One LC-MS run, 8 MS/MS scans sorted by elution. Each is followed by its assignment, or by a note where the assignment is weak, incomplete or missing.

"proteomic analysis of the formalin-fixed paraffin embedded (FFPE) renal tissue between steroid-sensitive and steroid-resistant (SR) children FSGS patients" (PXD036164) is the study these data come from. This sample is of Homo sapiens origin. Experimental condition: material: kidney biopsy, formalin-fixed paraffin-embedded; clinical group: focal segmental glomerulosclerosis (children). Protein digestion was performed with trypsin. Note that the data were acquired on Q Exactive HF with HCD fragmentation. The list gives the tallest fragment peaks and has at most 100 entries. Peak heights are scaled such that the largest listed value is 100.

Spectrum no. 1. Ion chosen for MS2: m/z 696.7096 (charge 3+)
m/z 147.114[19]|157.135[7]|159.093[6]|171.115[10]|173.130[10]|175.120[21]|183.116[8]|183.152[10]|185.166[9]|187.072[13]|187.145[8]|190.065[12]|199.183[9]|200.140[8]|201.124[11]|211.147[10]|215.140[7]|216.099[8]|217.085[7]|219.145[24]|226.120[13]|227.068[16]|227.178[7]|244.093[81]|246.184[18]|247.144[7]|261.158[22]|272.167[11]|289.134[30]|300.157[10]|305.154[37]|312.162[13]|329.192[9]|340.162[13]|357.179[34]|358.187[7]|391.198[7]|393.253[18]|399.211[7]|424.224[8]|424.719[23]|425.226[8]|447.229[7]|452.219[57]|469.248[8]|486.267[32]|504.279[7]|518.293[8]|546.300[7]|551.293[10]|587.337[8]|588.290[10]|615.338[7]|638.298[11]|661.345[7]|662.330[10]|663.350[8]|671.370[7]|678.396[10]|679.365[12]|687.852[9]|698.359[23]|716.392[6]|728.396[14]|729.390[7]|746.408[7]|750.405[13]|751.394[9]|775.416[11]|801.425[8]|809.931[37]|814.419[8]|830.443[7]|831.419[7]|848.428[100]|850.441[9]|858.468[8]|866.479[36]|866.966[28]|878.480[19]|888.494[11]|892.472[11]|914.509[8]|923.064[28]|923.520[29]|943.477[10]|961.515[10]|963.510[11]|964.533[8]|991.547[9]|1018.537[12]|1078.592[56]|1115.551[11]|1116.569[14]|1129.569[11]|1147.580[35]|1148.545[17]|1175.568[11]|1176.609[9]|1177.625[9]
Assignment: DQLIYNLLK(+14.02)EEQTPQNK
Estimated confidence: 50%
Other contenders: DQLIYNLLKE(+14.02)EQTPQNK, 15%; DQLIYNLLKEE(+14.02)QTPQNK, 15%
The peaks do not settle the modification site.
Fragment ions (top candidate): [(244.093, "b2+"), (809.931, "y13++"), (866.479, "y14++"), (357.179, "b3+"), (486.267, "y4+"), (698.359, "y6-NH3+"), (261.158, "y2+"), (147.114, "y1+"), (227.068, "b2-NH3+"), (728.396, "y12++"), (340.162, "internal PQN"), (1115.551, "y9+"), (850.441, "b14++"), (751.394, "b12++"), (801.425, "y13-NH3++"), (914.509, "y15-NH3++"), (469.248, "y4-NH3+"), (216.099, "a2+"), (671.370, "y11++"), (504.279, "internal LIYN"), (358.187, "y6++"), (391.198, "internal IYN")]

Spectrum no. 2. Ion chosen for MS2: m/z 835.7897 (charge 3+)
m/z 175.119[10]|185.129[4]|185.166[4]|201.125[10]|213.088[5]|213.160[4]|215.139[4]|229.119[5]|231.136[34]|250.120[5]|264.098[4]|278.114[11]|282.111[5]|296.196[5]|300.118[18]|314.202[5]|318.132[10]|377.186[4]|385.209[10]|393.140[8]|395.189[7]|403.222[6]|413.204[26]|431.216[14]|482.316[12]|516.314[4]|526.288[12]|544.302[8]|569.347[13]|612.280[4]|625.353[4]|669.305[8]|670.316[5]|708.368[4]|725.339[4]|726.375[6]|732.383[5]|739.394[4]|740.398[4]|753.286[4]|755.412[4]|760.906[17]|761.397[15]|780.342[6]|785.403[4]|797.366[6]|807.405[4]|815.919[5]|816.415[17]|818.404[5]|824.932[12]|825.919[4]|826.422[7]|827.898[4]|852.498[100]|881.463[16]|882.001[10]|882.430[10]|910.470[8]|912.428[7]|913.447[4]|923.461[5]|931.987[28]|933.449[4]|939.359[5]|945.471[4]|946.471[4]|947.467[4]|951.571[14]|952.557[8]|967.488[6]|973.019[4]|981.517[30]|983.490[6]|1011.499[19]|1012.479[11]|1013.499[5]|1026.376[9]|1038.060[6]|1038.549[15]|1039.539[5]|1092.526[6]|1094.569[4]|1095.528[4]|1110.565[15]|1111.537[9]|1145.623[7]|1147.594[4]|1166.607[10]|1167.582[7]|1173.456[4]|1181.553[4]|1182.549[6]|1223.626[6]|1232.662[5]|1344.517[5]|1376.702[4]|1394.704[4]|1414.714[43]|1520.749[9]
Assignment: ETSLIVTIQGSGSSH(+57.02)VPSVSPPIR
Estimated confidence: 85%
Fragment ions: [(852.498, "y8+"), (981.517, "y19++"), (931.987, "y18++"), (413.204, "b4-H2O+"), (300.118, "b3-H2O+"), (816.415, "y16-NH3++"), (760.906, "y15++"), (881.463, "y17++"), (431.216, "b4+"), (951.571, "y9+"), (569.347, "y5+"), (824.932, "y16++"), (482.316, "y4+"), (526.288, "b5-H2O+"), (201.125, "internal SL"), (318.132, "b3+"), (175.119, "y1+"), (544.302, "b5+"), (910.470, "b18-H2O++"), (1145.623, "y10+"), (1038.060, "y20++"), (403.222, "a4+"), (818.404, "b16-H2O++"), (732.383, "y14++"), (213.088, "b2-H2O+"), (815.919, "y16-H2O++"), (923.461, "y18-NH3++"), (1232.662, "y11+"), (215.139, "internal TI"), (185.166, "internal IV-CO"), (625.353, "b6-H2O+"), (973.019, "y19-NH3++"), (1376.702, "y13+"), (213.160, "internal IV")]

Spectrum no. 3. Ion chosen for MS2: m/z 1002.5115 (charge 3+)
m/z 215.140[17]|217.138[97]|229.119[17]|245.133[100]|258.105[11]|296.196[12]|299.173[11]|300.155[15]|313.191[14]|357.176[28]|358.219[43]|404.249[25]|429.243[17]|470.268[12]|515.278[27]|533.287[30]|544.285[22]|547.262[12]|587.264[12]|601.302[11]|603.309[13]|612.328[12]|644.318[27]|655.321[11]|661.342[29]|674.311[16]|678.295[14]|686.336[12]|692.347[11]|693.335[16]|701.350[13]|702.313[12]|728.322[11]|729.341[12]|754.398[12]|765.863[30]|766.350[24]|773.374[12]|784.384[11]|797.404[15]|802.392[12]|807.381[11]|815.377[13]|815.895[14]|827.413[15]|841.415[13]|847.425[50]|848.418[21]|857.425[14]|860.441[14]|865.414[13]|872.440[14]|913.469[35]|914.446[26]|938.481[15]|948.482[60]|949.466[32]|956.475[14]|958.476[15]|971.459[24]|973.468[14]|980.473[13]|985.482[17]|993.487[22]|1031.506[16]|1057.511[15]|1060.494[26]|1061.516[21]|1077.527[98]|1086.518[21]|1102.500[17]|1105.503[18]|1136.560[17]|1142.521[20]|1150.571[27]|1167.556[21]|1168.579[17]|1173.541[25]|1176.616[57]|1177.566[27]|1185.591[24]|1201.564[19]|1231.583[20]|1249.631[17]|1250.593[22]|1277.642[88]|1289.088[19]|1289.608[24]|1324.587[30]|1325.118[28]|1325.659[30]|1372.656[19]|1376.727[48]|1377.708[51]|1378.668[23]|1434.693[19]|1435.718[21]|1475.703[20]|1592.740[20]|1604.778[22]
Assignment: MLLADQGQSWK(+14.02)EEVVTVETWQEGSLK
Estimated confidence: 60%
Other contenders: MLLADQGQSWKE(+14.02)EVVTVETWQEGSLK, 20%; MLLADQGQSWKEE(+14.02)VVTVETWQEGSLK, 10%
The peaks do not settle the modification site.
Fragment ions (top candidate): [(245.133, "b2+"), (1077.527, "y9+"), (217.138, "a2+"), (1277.642, "y11+"), (948.482, "y8+"), (847.425, "y7+"), (1376.727, "y12+"), (358.219, "b3+"), (533.287, "y5+"), (765.863, "b13++"), (661.342, "y6+"), (515.278, "y5-H2O+"), (644.318, "y6-NH3+"), (1060.494, "y9-NH3+"), (404.249, "y4+"), (544.285, "b5+"), (1372.656, "y24-NH3++"), (300.155, "internal LAD"), (938.481, "y16++"), (956.475, "b17-NH3++"), (857.425, "b8+"), (701.350, "b12++"), (692.347, "b12-H2O++"), (655.321, "b6-NH3+")]

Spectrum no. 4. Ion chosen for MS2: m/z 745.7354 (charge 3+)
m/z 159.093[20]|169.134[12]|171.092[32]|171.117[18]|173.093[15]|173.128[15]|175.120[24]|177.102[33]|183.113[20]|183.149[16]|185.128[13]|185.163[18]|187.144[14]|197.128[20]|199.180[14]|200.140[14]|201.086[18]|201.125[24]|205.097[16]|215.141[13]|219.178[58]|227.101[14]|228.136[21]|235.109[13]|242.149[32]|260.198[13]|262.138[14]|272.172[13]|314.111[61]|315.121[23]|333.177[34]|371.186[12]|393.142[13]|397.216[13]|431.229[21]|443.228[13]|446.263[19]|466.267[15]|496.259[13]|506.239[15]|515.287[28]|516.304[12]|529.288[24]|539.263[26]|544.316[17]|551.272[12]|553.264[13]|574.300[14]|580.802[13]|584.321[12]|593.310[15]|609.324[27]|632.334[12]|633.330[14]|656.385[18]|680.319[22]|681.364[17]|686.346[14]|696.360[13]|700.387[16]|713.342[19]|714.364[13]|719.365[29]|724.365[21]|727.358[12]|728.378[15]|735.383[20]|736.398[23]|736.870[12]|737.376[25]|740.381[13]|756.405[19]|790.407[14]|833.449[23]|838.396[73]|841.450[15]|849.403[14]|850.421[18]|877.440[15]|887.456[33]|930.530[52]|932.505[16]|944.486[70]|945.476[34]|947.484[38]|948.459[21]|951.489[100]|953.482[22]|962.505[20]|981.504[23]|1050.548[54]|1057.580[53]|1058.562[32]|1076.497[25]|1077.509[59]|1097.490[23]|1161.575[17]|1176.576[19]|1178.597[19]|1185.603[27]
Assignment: GFGDLK(+14.02)SPAGLQVLNDYLADK
Estimated confidence: 65%
Other contenders: GFGD(+14.02)LKSPAGLQVLNDYLADK, 20%
The peaks do not settle the modification site.
Fragment ions (top candidate): [(951.489, "y8+"), (838.396, "y7+"), (944.486, "b10+"), (1050.548, "y9+"), (1057.580, "b11+"), (333.177, "y3+"), (887.456, "b9+"), (177.102, "a2+"), (242.149, "internal AGL"), (719.365, "b7+"), (1185.603, "b12+"), (609.324, "y5+"), (529.288, "b11++"), (724.365, "y6+"), (446.263, "y4+"), (1178.597, "y10+"), (756.405, "b15++"), (1161.575, "y10-NH3+"), (205.097, "b2+"), (593.310, "b12++"), (262.138, "y2+"), (393.142, "internal NDY"), (580.802, "y10-H2O++"), (584.321, "b12-H2O++"), (632.334, "b6+")]

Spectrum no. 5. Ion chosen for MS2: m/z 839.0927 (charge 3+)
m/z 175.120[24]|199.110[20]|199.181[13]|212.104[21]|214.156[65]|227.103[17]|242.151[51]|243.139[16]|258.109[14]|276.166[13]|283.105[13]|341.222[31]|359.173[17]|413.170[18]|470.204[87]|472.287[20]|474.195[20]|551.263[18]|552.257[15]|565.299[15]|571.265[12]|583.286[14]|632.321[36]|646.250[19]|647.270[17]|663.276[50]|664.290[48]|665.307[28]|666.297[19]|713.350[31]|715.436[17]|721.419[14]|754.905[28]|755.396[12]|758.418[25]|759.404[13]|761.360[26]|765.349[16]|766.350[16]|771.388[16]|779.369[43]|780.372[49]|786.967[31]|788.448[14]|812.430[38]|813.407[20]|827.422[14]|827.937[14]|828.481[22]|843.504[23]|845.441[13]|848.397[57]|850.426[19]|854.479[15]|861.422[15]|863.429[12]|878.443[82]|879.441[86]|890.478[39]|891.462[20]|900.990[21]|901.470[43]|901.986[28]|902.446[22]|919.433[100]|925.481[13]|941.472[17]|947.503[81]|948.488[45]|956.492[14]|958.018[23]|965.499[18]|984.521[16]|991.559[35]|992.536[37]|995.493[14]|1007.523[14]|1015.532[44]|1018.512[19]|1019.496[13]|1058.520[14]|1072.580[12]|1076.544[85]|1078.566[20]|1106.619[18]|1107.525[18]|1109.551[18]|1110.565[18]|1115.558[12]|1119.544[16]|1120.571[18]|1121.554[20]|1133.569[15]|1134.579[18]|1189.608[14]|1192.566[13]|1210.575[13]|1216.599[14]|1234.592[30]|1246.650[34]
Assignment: (+57.02)-AIVAGDEVIQEVDTVASEC(+57.02)PSLR
Estimated confidence: 70%
Fragment ions: [(919.433, "y8+"), (214.156, "a2+"), (848.397, "y7+"), (242.151, "b2+"), (812.430, "b8+"), (632.321, "y5+"), (341.222, "b3+"), (713.350, "b7+"), (1234.592, "y11+"), (761.360, "y6+"), (175.120, "y1+"), (472.287, "y4+"), (1018.512, "y9+"), (551.263, "y10-H2O++"), (1119.544, "y10+"), (925.481, "b9+")]

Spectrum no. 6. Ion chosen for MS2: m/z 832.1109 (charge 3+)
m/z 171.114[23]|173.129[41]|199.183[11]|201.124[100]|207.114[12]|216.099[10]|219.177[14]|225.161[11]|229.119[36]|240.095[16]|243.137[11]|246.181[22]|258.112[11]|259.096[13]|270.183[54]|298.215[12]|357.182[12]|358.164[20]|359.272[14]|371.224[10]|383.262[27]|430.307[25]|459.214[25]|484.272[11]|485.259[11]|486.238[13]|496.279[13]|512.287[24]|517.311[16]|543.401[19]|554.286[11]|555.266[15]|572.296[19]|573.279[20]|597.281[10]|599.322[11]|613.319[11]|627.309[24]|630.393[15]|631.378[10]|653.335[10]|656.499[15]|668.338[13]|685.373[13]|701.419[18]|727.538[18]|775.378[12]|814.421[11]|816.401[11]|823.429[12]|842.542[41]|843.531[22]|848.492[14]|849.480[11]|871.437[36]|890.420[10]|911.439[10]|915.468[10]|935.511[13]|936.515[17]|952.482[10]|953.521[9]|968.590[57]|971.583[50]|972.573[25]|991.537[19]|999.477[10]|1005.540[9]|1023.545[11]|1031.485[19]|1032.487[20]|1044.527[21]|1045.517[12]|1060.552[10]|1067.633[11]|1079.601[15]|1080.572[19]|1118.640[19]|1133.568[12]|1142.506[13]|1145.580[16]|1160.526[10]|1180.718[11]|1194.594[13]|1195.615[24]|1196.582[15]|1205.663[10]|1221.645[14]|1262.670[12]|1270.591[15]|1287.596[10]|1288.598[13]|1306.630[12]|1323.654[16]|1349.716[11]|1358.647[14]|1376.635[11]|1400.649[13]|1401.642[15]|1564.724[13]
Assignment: DIEQSIK(+14.02)SETSGSFEDALLAIVK
Estimated confidence: 70%
Other contenders: DIEQSIKSE(+14.02)TSGSFEDALLAIVK, 20%
The peaks do not settle the modification site.
Fragment ions (top candidate): [(201.124, "a2+"), (971.583, "y9+"), (842.542, "y8+"), (229.119, "b2+"), (430.307, "y4+"), (246.181, "y2+"), (1044.527, "b9+"), (573.279, "b10++"), (358.164, "b3+"), (1118.640, "y10+"), (1145.580, "b10+"), (359.272, "y3+"), (1358.647, "b13-H2O+"), (668.338, "b6-H2O+"), (298.215, "internal ALL"), (1349.716, "y13+"), (1376.635, "b13+"), (1205.663, "y11+"), (915.468, "b8+"), (1060.552, "y20-NH3++")]

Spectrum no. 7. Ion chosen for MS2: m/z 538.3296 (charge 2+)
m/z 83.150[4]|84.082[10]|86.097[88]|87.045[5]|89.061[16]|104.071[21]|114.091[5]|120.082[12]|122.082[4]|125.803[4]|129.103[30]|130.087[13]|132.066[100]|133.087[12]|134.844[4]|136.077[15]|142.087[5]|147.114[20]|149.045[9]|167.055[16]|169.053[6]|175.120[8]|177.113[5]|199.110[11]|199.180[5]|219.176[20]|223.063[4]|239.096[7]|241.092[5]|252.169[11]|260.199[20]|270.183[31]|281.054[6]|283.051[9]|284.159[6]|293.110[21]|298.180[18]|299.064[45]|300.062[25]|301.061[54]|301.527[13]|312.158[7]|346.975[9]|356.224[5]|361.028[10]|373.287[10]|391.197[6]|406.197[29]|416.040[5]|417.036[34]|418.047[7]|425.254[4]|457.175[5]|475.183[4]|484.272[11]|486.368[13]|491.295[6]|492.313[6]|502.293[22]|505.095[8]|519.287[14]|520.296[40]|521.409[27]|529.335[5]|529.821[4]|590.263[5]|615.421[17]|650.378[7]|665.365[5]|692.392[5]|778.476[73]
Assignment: (+27.99)-LGVYELLLK
Estimated confidence: 85%
Fragment ions: [(86.097, "imm. L/I"), (778.476, "y6+"), (270.183, "a3+"), (129.103, "y1-H2O+"), (406.197, "internal YEL"), (260.199, "y2+"), (147.114, "y1+"), (298.180, "b3+"), (136.077, "imm. Y"), (519.287, "internal YELL"), (130.087, "y1-NH3+"), (486.368, "y4+"), (199.110, "b2+"), (373.287, "y3+"), (84.082, "imm. K-NH3"), (142.087, "b1+"), (114.091, "a1+")]

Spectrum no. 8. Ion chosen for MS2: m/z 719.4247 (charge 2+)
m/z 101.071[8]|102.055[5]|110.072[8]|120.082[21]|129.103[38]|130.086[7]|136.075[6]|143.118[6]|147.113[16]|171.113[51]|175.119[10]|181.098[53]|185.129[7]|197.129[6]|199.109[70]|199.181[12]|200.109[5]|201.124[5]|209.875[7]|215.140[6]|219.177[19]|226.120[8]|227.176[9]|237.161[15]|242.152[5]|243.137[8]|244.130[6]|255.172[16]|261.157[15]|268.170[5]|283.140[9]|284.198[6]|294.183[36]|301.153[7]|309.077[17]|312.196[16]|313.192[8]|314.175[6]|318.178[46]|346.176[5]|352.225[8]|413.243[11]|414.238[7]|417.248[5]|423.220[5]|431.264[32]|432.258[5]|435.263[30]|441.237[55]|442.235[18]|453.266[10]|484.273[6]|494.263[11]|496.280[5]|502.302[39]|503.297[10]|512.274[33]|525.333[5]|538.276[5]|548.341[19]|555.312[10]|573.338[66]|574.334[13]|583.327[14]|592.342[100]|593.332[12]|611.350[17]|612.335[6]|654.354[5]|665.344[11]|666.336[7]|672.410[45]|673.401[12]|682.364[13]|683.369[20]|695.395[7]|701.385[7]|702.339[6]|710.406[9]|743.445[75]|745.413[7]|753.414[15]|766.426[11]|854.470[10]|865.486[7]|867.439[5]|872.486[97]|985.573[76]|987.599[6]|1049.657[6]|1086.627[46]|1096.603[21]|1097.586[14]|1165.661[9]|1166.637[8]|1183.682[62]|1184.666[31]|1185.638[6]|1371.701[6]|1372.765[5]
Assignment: (+27.99)-ILPTLEAVAALGNK
Estimated confidence: 85%
Fragment ions: [(592.342, "y12++"), (872.486, "y9+"), (985.573, "y10+"), (743.445, "y8+"), (199.109, "internal PT"), (573.338, "y6+"), (1183.682, "y12+"), (441.237, "internal PTLE"), (181.098, "internal PT-H2O"), (171.113, "internal AV"), (318.178, "y3+"), (1086.627, "y11+"), (672.410, "y7+"), (502.302, "y5+"), (129.103, "y1-H2O+"), (294.183, "internal LPT-H2O"), (512.274, "internal PTLEA"), (431.264, "y4+"), (435.263, "b4-H2O+"), (548.341, "b5-H2O+"), (147.113, "y1+"), (312.196, "internal LPT"), (255.172, "b2+"), (237.161, "b2-H2O+"), (261.157, "y2+"), (413.243, "internal LEAV"), (854.470, "y9-H2O+"), (1165.661, "y12-H2O+"), (227.176, "a2+"), (352.225, "b3+"), (1166.637, "y12-NH3+"), (243.137, "internal LE"), (695.395, "b6+"), (414.238, "y4-NH3+"), (185.129, "internal AL"), (301.153, "y3-NH3+"), (130.086, "y1-NH3+"), (143.118, "internal AV-CO"), (244.130, "y2-NH3+"), (197.129, "internal TL-H2O"), (314.175, "internal LEA"), (215.140, "internal TL"), (102.055, "imm. E"), (242.152, "internal AVA")]